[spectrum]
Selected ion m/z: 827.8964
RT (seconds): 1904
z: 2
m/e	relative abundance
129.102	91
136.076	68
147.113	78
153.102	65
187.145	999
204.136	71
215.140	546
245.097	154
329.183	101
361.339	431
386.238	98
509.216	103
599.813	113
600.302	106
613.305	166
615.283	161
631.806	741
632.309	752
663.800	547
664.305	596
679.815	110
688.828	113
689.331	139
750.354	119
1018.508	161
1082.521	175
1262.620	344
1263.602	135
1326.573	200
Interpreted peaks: 147.113: y1 +K; 613.305: y5; 750.354: y6 +H; 1082.521: y10; 615.283: y11 2+ +M(ox); 1326.573: y12 +P; 663.800: y12 2+; 215.140: b2 +TI; 329.183: b3 +N; 129.102: y1-H2O; 386.238: y4-CH4SO; 1018.508: y10-CH4SO; 631.806: y12-CH4SO 2+; 187.145: a2; 245.097: internal-PM(ox); 136.076: immonium Y; 632.309: y12-CH4SO 2+ iso1; 664.305: y12 2+ iso1
Sequence: TINPM(ox)GGFAHYGM(ox)VK
Confidence: 99%
PTMs: oxidation on M5 and oxidation on M13 | Chemical formula: C73H111N19O21S2 | Calculated monoisotopic mass: 1653.7643 Da | Share of listed intensity explained: 77% | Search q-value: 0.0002 | Protein match: Large ribosomal subunit protein uL3 (rpl3, P34113) | Protein positions: 312-326 | Taxon: Dictyostelium discoideum | Precursor neutral mass: 1653.778 Da | Order not shown by the fragments: T1-I2, G6-A9, Y11-V14

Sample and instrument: Source species: Dictyostelium discoideum. The protease here was trypsin. Instrument = Q Exactive; fragmentation = HCD.